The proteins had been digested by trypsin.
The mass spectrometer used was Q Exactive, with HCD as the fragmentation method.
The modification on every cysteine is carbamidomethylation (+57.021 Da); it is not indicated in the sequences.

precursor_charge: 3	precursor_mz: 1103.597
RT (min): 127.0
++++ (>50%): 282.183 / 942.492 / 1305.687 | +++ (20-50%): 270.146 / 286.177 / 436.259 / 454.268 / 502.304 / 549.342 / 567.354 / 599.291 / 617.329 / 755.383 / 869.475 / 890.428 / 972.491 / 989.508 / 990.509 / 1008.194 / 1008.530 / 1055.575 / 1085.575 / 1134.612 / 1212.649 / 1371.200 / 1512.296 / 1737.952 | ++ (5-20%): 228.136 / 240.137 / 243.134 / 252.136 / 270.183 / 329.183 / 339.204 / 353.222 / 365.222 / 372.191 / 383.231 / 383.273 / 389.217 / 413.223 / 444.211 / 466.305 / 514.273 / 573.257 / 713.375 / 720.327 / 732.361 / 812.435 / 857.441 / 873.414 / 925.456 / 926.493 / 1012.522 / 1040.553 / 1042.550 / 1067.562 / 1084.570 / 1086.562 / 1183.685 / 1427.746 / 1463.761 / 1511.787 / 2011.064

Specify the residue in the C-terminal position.
The residue is lysine (K).

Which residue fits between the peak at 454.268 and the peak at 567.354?
A residue mass of 113.084, that of leucine or isoleucine (L/I), matches the observed gap of 113.086.

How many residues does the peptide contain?
The peptide has 31 residues.

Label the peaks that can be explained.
{"y3 +NQK": 389.22, "y4 +L": 502.30, "y5 +D": 617.33, "y6 +D": 732.36, "y8 +PL": 942.49, "y9 +L": 1055.58, "y10 +K": 1183.69, "y15": 1737.95, "y15²⁺": 869.48, "y17 +CL": 2011.06, "y20²⁺ +GTV": 1134.61, "y22²⁺ +GV": 1212.65, "y27²⁺": 1463.76, "y28²⁺ +P": 1512.30, "y28³⁺": 1008.53, "b3 +LAT": 286.18, "b4 +P": 383.23, "b5 +A": 454.27, "b6 +I": 567.35, "y3-NH3": 372.19, "y14-NH3²⁺": 812.44, "b4-H2O": 365.22, "b5-H2O": 436.26, "b6-H2O": 549.34, "b10-NH3": 925.46, "internal LN": 228.14, "internal ATP-H2O": 252.14, "internal ATP": 270.15, "internal PAI": 282.18}

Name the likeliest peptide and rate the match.
1. LATPAIM[Oxidation]GNGVGTVCLPDTIQKLPLDDLNQK 0.90